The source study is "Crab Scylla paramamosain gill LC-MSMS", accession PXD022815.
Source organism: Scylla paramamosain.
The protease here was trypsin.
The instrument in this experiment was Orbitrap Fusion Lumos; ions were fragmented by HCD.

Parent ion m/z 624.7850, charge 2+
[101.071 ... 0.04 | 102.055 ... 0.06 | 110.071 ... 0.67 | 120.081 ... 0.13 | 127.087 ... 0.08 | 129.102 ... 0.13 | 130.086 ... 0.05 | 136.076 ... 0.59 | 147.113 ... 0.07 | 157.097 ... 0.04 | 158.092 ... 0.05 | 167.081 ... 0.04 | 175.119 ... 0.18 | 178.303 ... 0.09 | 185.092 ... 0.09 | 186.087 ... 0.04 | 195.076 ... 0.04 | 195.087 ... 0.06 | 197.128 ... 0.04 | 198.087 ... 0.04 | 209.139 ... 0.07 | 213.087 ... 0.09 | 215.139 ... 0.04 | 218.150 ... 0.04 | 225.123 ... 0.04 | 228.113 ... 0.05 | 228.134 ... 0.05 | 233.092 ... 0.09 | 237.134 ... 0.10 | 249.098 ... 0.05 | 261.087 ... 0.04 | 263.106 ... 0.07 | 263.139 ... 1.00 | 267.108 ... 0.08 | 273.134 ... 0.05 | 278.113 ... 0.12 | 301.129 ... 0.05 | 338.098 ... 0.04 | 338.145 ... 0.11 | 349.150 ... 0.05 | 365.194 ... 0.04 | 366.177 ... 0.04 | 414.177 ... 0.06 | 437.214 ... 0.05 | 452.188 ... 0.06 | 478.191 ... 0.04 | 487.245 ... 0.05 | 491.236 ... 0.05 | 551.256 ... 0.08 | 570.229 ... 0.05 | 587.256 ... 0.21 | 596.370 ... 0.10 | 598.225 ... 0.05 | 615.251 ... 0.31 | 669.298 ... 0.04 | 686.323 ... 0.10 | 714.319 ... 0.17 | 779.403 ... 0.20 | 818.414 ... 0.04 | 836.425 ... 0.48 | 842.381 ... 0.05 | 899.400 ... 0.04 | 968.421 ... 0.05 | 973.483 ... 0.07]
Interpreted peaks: y2 (263.139); b2 (278.113); b3 (349.150); b4 (478.191); b5 (615.251); b6 (714.319); b7 (842.381); b8 (899.400); b2-NH3 (261.087); b5-NH3 (598.225); b9-H2O (968.421); a5 (587.256); a6 (686.323); SP-CO internal (157.097); NA-CO internal (158.092); SP-H2O internal (167.081); SP internal (185.092); NA internal (186.087); HV-CO internal (209.139); VQ internal (228.134); HV internal (237.134); EH-H2O internal (249.098); EH internal (267.108); AEH internal (338.145); HVQ internal (365.194); EHV internal (366.177); AEHV internal (437.214); NAEH internal (452.188); Imm-Q (101.071); Imm-E (102.055); Imm-H (110.071); Imm-F (120.081); Imm-Y (136.076)
Likeliest peptide: YNAEHVQGSPF (very strong, 99%)
PTMs: none
Chemical formula: C56H77N15O18
Monoisotopic mass: 1247.5571 Da
Precursor mass error: -1.3 ppm
Matched intensity: 64%
Bond coverage: 8 of 10
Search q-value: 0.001
Precursor neutral mass: 1247.555 Da
Specificity: one end was not made by the enzyme
Residues the ladder does not order: Y1-N2, P10-F11